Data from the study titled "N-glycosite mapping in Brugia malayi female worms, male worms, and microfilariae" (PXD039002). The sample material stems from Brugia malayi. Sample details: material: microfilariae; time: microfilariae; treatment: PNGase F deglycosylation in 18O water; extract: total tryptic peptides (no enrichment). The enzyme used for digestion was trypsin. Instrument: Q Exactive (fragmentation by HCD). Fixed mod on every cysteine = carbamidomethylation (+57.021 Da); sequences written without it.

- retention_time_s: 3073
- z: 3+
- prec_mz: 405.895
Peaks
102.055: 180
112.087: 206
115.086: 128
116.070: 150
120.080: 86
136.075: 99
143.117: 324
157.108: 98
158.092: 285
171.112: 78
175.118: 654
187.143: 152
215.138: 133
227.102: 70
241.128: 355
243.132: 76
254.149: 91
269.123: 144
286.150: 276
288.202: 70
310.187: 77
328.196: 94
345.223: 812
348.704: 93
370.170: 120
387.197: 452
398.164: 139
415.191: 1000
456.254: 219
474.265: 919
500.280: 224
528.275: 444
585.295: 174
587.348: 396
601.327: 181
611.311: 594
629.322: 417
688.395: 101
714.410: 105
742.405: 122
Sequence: REELTLEGIR
Certainty: 99%
PTMs: none | Theoretical neutral mass: 1214.6619 Da | Intensity explained: 86% | Backbone bonds with an ion: 8 of 9 | Measured neutral mass: 1214.663 Da
Peak identities: 102.055 Imm-E; 112.087 Imm-R-NH3; 143.117 int. GI-CO; 157.108 y1-H2O; 158.092 y1-NH3; 171.112 int. GI; 175.118 y1; 187.143 int. LT-CO; 215.138 int. LT; 243.132 int. EL; 269.123 b2-NH3; 286.150 b2; 288.202 y2; 328.196 y3-NH3; 345.223 y3; 387.197 a3; 398.164 b3-NH3; 415.191 b3; 456.254 y4-H2O; 474.265 y4; 500.280 a4; 528.275 b4; 587.348 y5; 601.327 a5; 611.311 b5-H2O; 629.322 b5; 688.395 y6; 714.410 a6; 742.405 b6